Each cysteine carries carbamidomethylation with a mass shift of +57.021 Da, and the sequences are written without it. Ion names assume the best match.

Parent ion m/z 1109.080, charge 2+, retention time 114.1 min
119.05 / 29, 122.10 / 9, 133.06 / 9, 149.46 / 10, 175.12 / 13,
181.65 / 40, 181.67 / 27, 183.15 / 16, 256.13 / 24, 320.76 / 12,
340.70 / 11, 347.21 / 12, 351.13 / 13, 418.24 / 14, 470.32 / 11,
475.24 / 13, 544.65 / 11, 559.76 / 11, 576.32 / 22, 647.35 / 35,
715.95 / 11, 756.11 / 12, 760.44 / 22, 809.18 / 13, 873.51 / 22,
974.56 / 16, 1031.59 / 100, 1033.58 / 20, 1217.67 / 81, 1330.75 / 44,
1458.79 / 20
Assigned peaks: 175.12 = y1, 347.21 = y3, 418.24 = y4, 576.32 = y6, 647.35 = y7, 760.44 = y8, 873.51 = y9, 974.56 = y10, 1031.59 = y11, 1217.67 = y12, 1330.75 = y13, 1458.79 = y14, 256.13 = b3-H2O
Call: SSVLDQEQLWGTLLASAAATR [almost certain]
Elemental formula: C96H157N27O33
Cleavages seen: 12 of 20
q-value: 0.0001
From protein: Alkyl hydroperoxide reductase AhpD (ahpD, P9WQB5)
Organism: Mycobacterium tuberculosis
Precursor neutral mass: 2216.145 Da
Order taken from the database: S1-E7, S16-A17, A19-T20

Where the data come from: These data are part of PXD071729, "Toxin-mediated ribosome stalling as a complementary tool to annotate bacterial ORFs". Species sampled: Mycobacterium tuberculosis H37Rv. The sample was digested using trypsin. The peptides were measured on Orbitrap Eclipse.